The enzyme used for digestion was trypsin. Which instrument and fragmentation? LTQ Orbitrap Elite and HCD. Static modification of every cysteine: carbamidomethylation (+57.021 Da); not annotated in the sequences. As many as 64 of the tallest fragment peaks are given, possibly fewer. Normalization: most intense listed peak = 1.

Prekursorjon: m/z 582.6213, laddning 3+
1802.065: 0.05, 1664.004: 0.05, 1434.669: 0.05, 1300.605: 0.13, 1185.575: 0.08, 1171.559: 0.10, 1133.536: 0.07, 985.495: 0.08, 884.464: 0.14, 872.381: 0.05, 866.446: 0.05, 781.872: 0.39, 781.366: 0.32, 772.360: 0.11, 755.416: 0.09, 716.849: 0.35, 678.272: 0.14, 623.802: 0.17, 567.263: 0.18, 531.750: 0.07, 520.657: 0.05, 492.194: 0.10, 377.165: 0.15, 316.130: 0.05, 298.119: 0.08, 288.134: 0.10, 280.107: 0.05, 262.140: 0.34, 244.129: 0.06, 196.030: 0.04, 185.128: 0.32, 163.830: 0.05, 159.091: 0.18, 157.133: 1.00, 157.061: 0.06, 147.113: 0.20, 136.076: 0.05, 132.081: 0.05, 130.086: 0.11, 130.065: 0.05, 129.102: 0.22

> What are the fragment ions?
157.133 a2, 781.872 y12 2+ iso1, 716.849 y11 2+, 262.140 y2, 781.366 y12 2+, 185.128 b2, 129.102 y1-H2O, 147.113 y1, 567.263 y9 2+, 159.091 imm W, 623.802 y10 2+, 377.165 y3, 678.272 y5, 130.086 y1-NH3, 772.360 y12-H2O 2+, 288.134 int EW-CO, 492.194 y4, 298.119 int EW-H2O, 1133.536 y9, 531.750 y8 2+, 244.129 y2-H2O, 316.130 int EW

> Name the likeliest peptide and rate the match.
ALEWLARIDWDDDK (prob. 0.99)

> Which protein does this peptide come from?
Immunoglobulin heavy variable 2-70D (IGHV2-70D, A0A0C4DH43), residues 65 to 78.